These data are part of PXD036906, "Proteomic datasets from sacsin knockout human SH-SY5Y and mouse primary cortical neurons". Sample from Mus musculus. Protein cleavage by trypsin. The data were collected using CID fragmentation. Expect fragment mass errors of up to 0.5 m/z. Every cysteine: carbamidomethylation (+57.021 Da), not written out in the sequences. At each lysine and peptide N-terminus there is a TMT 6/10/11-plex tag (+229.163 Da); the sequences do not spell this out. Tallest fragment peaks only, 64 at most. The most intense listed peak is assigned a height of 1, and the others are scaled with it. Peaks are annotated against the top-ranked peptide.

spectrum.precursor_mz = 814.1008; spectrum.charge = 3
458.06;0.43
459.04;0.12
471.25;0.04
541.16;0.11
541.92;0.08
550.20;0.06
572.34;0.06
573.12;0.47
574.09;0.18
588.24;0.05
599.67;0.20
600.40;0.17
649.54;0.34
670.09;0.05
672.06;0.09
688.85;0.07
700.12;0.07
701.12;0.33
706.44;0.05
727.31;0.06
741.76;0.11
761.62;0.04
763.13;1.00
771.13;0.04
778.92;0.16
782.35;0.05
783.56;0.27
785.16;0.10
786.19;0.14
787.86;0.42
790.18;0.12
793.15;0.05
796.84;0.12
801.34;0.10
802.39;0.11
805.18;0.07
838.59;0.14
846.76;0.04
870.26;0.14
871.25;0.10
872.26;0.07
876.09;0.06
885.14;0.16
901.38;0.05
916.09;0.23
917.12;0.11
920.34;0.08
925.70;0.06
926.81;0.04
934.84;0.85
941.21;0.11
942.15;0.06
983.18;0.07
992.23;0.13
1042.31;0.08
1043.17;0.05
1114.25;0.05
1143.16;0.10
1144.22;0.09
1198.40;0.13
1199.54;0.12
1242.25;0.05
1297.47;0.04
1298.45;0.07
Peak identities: 458.06 = y4, 573.12 = y5 +D, 672.06 = y6 +V, 801.34 = y7 +E, 916.09 = y8 +D, 1143.16 = y10 +NI, 572.34 = y10++, 1242.25 = y11 +V, 786.19 = y15++, 670.09 = b4, 771.13 = b5 +T, 870.26 = b6 +V, 1042.31 = b8 +AT, 1198.40 = b10 +GV, 599.67 = b10++, 1297.47 = b11 +V, 649.54 = b11++, 706.44 = b12++ +N, 763.13 = b13++ +I, 885.14 = b15++ +DE, 934.84 = b16++ +V, 992.23 = b17++ +D, 459.04 = y4 isotope, 574.09 = y5 isotope, 871.25 = b6 isotope, 917.12 = y8 isotope, 1043.17 = b8 isotope, 1144.22 = y10 isotope, 1199.54 = b10 isotope
First choice: LAQQTVATGVVNIDEVDPEGR (very strong, 99%)
Modifications: only the fixed ones; Molecular formula: C101[13C]4H175N28[15N]O37; Error: -0.1 ppm; Share of listed intensity explained: 61%; Backbone bonds with an ion: 12 of 20; Protein: Lamin-B2 (Lmnb2, P21619); Position in protein: 440-460; Species: Mus musculus; Order not shown by the fragments: L1-Q4, A7-T8, G9-V10, P18-R21